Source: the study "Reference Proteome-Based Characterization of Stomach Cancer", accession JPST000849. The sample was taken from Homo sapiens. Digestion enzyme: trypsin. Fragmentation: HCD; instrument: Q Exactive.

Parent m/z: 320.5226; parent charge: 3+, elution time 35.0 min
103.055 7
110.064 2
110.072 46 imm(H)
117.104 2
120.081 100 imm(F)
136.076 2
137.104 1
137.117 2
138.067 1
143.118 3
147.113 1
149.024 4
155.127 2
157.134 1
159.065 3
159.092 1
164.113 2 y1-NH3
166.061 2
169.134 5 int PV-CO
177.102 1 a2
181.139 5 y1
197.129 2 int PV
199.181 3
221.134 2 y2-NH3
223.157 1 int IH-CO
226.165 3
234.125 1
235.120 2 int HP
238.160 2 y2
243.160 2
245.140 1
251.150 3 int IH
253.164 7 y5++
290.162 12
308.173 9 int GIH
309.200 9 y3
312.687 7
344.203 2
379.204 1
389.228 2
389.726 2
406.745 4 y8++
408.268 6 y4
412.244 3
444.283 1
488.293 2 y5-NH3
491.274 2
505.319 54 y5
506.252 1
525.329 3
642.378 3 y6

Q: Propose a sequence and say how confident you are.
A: FGIHPVAGR(+6.02), probability 0.99

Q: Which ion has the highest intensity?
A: That peak, m/z 120.081, is imm(F): the immonium ion of phenylalanine.

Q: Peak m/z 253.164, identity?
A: What appears at m/z 253.164 is y5++, namely the last 5 residues (PVAGR), charge 2+.

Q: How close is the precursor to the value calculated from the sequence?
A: The expected m/z is 320.5221, making the error +1.6 ppm.